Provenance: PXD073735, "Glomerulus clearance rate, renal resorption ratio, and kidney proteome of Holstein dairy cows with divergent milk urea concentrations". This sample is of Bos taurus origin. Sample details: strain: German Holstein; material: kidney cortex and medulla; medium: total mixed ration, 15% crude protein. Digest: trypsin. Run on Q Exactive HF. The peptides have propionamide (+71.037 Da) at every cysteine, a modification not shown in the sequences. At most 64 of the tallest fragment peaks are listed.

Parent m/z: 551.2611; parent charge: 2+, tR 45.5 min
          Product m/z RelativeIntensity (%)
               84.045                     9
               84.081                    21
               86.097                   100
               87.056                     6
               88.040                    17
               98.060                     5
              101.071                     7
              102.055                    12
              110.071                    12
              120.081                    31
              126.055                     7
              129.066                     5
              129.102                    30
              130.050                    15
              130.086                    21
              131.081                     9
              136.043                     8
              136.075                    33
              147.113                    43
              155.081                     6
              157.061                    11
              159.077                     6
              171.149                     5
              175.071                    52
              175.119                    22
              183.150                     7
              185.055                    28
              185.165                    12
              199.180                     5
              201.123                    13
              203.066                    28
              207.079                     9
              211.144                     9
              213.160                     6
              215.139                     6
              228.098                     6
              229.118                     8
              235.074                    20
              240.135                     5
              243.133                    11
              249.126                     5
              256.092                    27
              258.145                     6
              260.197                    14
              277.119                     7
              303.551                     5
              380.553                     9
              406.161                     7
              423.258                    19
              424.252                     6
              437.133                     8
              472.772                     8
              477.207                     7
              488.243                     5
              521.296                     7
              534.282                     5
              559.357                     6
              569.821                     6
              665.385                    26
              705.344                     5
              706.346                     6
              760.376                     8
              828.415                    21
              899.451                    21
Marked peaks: 84.045 imm. E-H2O, 84.081 imm. K-NH3, 86.097 imm. L/I, 88.040 a1, 102.055 imm. E, 129.102 y1-H2O, 130.086 y1-NH3, 131.081 SA-CO internal, 136.075 imm. Y, 147.113 y1, 159.077 SA internal, 175.071 a2, 185.055 b2-H2O, 203.066 b2, 207.079 AM[+31.9898]-CO internal, 215.139 LE-CO internal, 235.074 AM[+31.9898] internal, 243.133 LE internal, 249.126 M[+31.9898]L-CO internal, 256.092 b3-H2O, 260.197 y2, 277.119 M[+31.9898]L internal, 406.161 M[+31.9898]LE internal, 423.258 y3, 437.133 b4, 665.385 y5, 828.415 y6, 899.451 y7
Candidates:
1. DSAM[+31.9898]LEYLK: 90%
Mods: dioxidation on M4; Share of listed intensity explained: 67%; Protein's organism: Bos taurus; Observed mass: 1100.508 Da; Residues whose order the peaks leave open: D1-S2, L5-E6